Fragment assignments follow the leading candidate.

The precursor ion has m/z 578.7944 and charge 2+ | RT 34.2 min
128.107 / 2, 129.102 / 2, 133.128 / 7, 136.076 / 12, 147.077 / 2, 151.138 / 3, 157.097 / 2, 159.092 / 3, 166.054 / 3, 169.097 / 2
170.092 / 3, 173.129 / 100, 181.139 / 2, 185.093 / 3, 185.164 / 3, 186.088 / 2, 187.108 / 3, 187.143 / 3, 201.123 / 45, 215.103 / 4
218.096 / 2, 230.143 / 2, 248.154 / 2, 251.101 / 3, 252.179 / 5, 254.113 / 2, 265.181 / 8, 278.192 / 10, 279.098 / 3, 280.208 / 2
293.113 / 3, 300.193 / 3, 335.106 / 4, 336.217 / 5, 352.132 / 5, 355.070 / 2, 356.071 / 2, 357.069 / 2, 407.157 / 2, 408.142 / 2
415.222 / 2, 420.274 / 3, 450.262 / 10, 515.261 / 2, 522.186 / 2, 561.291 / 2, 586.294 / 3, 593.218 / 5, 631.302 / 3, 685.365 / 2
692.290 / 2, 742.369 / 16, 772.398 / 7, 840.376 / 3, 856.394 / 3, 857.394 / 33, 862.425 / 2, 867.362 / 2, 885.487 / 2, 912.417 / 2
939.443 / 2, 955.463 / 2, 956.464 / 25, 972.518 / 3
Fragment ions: [(151.138, "y(1)"), (265.181, "y(2)"), (336.217, "y(3)"), (450.262, "y(4)"), (742.369, "y(6)"), (857.394, "y(7)"), (956.464, "y(8)"), (201.123, "b(2)"), (300.193, "b(3)"), (415.222, "b(4)"), (133.128, "y(1)-H2O"), (248.154, "y(2)-NH3"), (561.291, "y(5)-H2O"), (840.376, "y(7)-NH3"), (939.443, "y(8)-NH3"), (173.129, "a(2)"), (186.088, "internal NA"), (187.108, "internal VD-CO"), (215.103, "internal VD"), (251.101, "internal DY-CO"), (279.098, "internal DY"), (293.113, "internal YE"), (407.157, "internal YEN"), (408.142, "internal DYE"), (522.186, "internal DYEN"), (136.076, "imm Y")]
Suggested sequence: SLVDYENANK(+4)
ID confidence: confident
Also possible: none in contention
Modified residues: a SILAC label on K10
Error: +2.8 ppm
Share of listed intensity explained: 73%
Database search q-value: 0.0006
From protein: Sorting nexin-6 (SNX6, Q9UNH7)
Precursor neutral mass: 1155.574 Da
Order not fixed by the main ion series: S1-L2, Y5-E6

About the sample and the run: Sample: Homo sapiens. Recorded for this sample: strain: HAP1; material: cells; dose: 5 µM; time: 4 hours; extract: diGly (ubiquitin remnant) peptide enrichment. The digesting enzyme was trypsin. Instrument: Q Exactive Plus; fragmentation: HCD.